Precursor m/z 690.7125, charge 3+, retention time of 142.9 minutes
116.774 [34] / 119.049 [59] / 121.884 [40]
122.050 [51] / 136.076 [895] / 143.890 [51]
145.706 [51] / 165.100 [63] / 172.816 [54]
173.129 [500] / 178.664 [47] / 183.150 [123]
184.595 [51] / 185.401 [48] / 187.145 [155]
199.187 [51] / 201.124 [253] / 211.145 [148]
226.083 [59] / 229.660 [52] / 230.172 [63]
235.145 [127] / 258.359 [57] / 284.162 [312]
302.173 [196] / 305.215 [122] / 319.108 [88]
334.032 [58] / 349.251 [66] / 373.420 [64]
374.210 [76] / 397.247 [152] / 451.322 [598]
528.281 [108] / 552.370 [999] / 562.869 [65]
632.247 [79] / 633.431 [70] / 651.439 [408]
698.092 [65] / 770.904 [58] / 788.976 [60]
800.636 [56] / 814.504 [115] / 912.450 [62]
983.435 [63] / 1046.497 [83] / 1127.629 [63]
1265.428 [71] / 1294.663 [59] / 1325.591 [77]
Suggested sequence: SITIANQTNCPLYVTK(tmtpro)
Posterior probability: 99%
Modifications: a TMTpro tag on K16
Molecular formula: C85[13C]7H153N21[15N]2O28S
Precursor error: +0.2 ppm
Intensity explained: 70%
Bonds covered: 7 of 15
Residues whose order the peaks leave open: S1-I2, I4-C10, P11-L12
Fragment annotation: [(451.322, "y1 +K(tmtpro)"), (552.370, "y2 +T"), (651.439, "y3 +V"), (814.504, "y4 +Y"), (201.124, "b2 +SI"), (302.173, "b3 +T"), (1046.497, "b10"), (633.431, "y3-H2O"), (284.162, "b3-H2O"), (397.247, "b4-H2O"), (173.129, "a2"), (183.150, "int(PL-CO)"), (211.145, "int(PL)"), (319.108, "int(TNC)"), (374.210, "int(PLY)"), (136.076, "Imm-Y"), (305.215, "tag ion")]

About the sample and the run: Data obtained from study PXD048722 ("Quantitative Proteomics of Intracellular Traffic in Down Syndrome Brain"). This sample is of Mus musculus origin. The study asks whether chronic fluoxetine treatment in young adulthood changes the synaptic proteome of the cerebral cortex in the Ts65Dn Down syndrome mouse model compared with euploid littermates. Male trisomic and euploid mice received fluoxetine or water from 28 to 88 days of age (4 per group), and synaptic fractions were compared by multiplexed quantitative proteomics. Sample conditions: strain: Ts65Dn x B6C3F1 offspring; material: cerebral cortex synaptic fraction; extract: Triton-insoluble synaptic fraction. Digest: trypsin. What were the spectra measured on? Orbitrap Fusion.